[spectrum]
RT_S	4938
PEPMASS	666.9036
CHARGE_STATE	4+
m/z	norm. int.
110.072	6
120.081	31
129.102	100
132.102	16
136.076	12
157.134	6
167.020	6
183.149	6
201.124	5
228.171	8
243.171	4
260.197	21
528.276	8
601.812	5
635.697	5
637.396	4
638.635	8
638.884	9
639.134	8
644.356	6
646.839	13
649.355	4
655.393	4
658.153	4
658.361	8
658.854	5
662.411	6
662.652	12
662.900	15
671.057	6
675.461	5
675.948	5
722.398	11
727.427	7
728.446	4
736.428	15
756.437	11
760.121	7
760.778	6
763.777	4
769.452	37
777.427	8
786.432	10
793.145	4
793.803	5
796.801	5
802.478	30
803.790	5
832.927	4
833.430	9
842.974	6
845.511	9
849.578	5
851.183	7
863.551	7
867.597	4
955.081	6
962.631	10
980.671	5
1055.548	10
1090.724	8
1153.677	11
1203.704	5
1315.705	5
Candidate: (+42.01)-SLRKQTPSDFLKQIIGRPVVVKL (prob. 99%)
Modified residues: acetylation on the N-terminus; Elemental formula: C122H210N34O32; Theoretical neutral mass: 2663.5850 Da; Error: +0.1 ppm; Share of listed intensity explained: 50%; Organism: Homo sapiens; Neutral mass: 2663.585 Da; Order taken from the database: S1-Q5, P7-D9, I15-R17, P18-V19
Fragment annotation: 132.102 is y1 +L; 260.197 is y2 +K; 980.671 is y9; 675.461 is y12(2+) +KQI; 955.081 is y17(2+); 655.393 is b5; 756.437 is b6 +T; 1055.548 is b9 +PSD; 528.276 is b9(2+); 601.812 is b10(2+) +F; 1315.705 is b11 +L; 658.361 is b11(2+); 722.398 is b12(2+) +K; 786.432 is b13(2+) +Q; 842.974 is b14(2+) +I; 671.057 is b17(3+) +IGR; 736.428 is b19(3+) +PV; 1153.677 is b20(2+) +V; 769.452 is b20(3+); 802.478 is b21(3+) +V; 243.171 is y2-NH3; 649.355 is b11-H2O(2+); 777.427 is b13-H2O(2+); 728.446 is a6; 662.411 is parent-H2O(4+); 662.652 is parent-NH3(4+); 228.171 is internal VK; 120.081 is Imm-F; 662.900 is parent-NH3(4+) iso1

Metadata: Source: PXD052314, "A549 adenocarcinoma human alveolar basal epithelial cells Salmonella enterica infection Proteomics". Species listed for the study: Escherichia coli and Homo sapiens. Recorded for this sample: strain: A549; material: cells. Undigested sample; no protease applied. Fragment spectra were generated by HCD and measured on Orbitrap Exploris 480.